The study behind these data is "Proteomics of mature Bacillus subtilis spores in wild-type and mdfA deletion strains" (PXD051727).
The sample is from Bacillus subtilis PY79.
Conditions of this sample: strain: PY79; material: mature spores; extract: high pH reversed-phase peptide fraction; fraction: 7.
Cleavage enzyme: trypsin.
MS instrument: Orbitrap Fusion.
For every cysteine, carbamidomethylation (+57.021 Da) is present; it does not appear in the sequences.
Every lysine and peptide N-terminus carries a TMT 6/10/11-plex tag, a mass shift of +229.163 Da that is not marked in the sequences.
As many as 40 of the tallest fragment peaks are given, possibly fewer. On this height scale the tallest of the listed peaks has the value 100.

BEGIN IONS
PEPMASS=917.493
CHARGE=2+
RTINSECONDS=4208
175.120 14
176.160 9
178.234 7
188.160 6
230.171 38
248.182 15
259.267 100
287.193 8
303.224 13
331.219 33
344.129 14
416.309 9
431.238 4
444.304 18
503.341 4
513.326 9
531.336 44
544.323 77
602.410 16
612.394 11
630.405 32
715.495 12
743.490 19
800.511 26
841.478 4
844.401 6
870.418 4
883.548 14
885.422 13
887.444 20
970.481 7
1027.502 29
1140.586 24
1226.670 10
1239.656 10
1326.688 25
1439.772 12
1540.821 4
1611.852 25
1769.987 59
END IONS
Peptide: TISVIGM[Oxidation]PMDLGQAR
Estimated probability: 99%
Matched intensity: 68%; Bonds covered: 10 of 14; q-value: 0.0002; Taxon: Bacillus subtilis; Neutral mass: 1832.971 Da; Order taken from the database: P8-D10, G12-A14
Peaks accounted for: 175.120 -> y1, 431.238 -> y4, 544.323 -> y5, 887.444 -> y8, 331.219 -> b1, 444.304 -> b2, 531.336 -> b3, 630.405 -> b4, 743.490 -> b5, 800.511 -> b6, 870.418 -> y8-NH3, 970.481 -> y9-CH4SO, 1027.502 -> y10-CH4SO, 1140.586 -> y11-CH4SO, 1239.656 -> y12-CH4SO, 1326.688 -> y13-CH4SO, 1439.772 -> y14-CH4SO, 513.326 -> b3-H2O, 612.394 -> b4-H2O, 883.548 -> b7-CH4SO, 1226.670 -> b10-CH4SO, 303.224 -> a1, 416.309 -> a2, 503.341 -> a3, 602.410 -> a4, 715.495 -> a5, 344.129 -> PMD internal, 230.171 -> tag ion